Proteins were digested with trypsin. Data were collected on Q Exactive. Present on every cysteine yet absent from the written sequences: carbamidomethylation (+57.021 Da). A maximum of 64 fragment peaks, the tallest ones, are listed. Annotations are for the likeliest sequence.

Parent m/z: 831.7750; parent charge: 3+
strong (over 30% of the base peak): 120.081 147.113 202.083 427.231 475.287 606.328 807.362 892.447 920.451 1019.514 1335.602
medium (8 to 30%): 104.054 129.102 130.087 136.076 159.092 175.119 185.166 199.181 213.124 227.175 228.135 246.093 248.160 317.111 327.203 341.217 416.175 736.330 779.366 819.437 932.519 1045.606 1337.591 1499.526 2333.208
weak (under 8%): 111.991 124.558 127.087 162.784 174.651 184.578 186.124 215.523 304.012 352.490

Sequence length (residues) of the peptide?
Its length is 22 residues.

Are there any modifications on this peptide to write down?
Negative.

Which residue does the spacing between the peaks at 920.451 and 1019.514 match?
Observed difference: 99.063. Matching residue: valine (V). Residue mass: 99.068.

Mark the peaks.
[(147.113, "y1 +K"), (248.160, "y2 +T"), (475.287, "y4 +NL"), (606.328, "y5 +M"), (819.437, "y7 +NV"), (932.519, "y8 +I"), (1045.606, "y9 +L"), (736.330, "b6"), (807.362, "b7 +A"), (920.451, "b8 +I"), (1019.514, "b9 +V"), (129.102, "y1-H2O"), (130.087, "y1-NH3"), (779.366, "a7"), (892.447, "a8"), (199.181, "internal IL-CO"), (202.083, "internal NS"), (227.175, "internal IL"), (228.135, "internal IN"), (246.093, "internal MN"), (317.111, "internal NSD"), (327.203, "internal IVN"), (341.217, "internal LIN"), (416.175, "internal VNSD"), (104.054, "M immonium"), (120.081, "F immonium")]

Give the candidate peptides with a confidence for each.
FTDRDTAIVNSDILINVMNLTK
Match probability: 0.99

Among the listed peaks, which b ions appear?
b6, b7, b8 and b9.

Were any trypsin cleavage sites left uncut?
The count is 1, after R4.

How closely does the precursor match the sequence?
Theory gives m/z 831.7721; the error is then +3.5 ppm.

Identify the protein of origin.
D-isomer specific 2-hydroxyacid dehydrogenase NAD-binding domain-containing protein (HMPREF9195_01354, A0AA87NUD9, Treponema medium), residues 197 to 218.